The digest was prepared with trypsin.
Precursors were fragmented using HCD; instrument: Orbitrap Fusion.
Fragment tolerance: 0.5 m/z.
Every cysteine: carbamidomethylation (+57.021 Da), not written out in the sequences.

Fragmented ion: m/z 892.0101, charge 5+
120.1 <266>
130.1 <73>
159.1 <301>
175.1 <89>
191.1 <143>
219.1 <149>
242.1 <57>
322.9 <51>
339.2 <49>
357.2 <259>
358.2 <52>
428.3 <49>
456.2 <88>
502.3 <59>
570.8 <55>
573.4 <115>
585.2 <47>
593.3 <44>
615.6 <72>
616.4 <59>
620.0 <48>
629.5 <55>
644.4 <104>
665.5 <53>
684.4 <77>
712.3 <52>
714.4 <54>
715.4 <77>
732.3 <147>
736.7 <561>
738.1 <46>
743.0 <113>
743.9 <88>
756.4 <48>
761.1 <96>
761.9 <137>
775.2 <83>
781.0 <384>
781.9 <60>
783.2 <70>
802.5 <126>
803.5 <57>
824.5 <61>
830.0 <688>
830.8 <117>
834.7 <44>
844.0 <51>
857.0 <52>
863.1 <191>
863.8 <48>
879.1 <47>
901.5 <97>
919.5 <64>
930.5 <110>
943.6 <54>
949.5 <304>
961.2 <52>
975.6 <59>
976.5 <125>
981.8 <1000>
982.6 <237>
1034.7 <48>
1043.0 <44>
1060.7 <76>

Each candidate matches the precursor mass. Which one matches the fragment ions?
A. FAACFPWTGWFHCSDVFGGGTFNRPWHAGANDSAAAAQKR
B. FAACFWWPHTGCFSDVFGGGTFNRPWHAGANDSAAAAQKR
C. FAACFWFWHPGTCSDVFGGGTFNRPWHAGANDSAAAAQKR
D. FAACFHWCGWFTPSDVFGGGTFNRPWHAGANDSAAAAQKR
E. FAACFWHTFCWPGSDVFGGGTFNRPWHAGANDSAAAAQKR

E, FAACFWHTFCWPGSDVFGGGTFNRPWHAGANDSAAAAQKR.

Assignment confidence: 0.99
What each peak is: 175.1 (y1), 502.3 (y4), 573.4 (y5), 644.4 (y6), 322.9 (y6^2+), 715.4 (y7), 802.5 (y8), 684.4 (y14^2+), 1034.7 (y19^2+), 743.0 (y21^3+), 761.9 (y22^3+), 781.0 (y23^3+), 830.0 (y24^3+), 863.1 (y25^3+), 901.5 (y26^3+), 949.5 (y28^3+), 981.8 (y29^3+), 219.1 (b2), 783.2 (b6), 191.1 (a2), 120.1 (imm. F), 159.1 (imm. W), 803.5 (y8 isotope)